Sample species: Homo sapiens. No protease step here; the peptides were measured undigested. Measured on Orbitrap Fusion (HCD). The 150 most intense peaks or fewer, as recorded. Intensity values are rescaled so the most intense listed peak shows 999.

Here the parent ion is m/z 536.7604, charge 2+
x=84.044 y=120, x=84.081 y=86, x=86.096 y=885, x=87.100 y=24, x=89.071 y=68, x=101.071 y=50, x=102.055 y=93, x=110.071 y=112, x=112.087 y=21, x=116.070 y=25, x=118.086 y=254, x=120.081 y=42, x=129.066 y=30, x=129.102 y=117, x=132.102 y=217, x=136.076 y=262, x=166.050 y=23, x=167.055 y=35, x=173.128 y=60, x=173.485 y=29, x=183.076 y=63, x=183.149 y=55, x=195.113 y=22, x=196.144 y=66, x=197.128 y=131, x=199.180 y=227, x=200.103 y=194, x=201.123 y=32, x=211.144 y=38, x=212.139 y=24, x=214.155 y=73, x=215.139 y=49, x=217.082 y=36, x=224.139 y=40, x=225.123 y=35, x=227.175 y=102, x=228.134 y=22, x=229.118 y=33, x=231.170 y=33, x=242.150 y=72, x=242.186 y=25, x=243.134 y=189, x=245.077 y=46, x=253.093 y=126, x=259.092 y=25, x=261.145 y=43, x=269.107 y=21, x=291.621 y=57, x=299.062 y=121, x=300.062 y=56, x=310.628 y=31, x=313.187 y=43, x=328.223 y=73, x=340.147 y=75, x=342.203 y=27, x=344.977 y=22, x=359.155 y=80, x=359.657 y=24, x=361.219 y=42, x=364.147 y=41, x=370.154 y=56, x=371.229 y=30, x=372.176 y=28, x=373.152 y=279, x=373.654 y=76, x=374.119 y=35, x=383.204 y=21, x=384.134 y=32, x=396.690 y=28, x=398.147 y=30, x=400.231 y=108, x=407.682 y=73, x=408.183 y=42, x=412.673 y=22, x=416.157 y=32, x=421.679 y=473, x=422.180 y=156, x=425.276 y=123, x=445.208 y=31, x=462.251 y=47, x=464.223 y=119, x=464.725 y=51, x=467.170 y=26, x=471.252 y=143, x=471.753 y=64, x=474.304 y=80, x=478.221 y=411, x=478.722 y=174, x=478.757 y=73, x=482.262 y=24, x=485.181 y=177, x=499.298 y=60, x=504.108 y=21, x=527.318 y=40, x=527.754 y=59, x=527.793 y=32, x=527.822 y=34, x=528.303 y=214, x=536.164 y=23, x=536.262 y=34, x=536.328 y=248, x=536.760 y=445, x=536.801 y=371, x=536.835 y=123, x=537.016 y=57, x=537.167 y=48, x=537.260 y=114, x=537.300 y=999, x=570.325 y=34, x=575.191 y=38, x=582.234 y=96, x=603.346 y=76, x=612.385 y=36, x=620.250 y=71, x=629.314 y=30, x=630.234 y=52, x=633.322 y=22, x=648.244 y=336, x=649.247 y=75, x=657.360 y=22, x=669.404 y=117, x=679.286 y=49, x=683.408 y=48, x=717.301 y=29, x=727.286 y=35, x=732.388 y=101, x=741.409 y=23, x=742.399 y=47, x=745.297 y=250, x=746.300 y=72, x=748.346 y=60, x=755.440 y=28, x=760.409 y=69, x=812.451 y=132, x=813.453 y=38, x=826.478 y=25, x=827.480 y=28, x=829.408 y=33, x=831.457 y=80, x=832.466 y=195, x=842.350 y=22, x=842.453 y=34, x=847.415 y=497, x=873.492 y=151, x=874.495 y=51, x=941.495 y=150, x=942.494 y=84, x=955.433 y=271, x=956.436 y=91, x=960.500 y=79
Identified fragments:
imm(L/I): 86.096
b7^2: 421.679
parent^2: 536.760
b8^2: 478.221
b5: 648.244
b6^2: 373.152
b8: 955.433
imm(Y): 136.076
y1: 118.086
b6: 745.297
b4: 485.181
b8^2 iso1: 478.722
b7^2 iso1: 422.180
y4: 425.276
imm(H): 110.071
b8 iso1: 956.436
b6^2 iso1: 373.654
b5 iso1: 649.247
y3: 328.223
b6 iso1: 746.300
a5: 620.250
parent-H2O^2: 527.754
b3: 370.154
b5-H2O: 630.234
b6-H2O^2: 364.147
b6-H2O: 727.286
y2: 231.170
MHD internal: 384.134
HDY internal: 416.157
a6: 717.301
b4-H2O: 467.170
imm(L/I) iso1: 87.100
b7-H2O^2: 412.673
b7: 842.350
Sequence: TMHDYPPLV
Confidence: almost certain
Mods: none
Theoretical neutral mass: 1071.5059 Da
Explained intensity: 37%
From protein: Inositol 1,4,5-trisphosphate-gated calcium channel ITPR1 (ITPR1, Q14643)
Protein positions: 1078-1086
Neutral mass: 1071.506 Da
Order taken from the database: T1-H3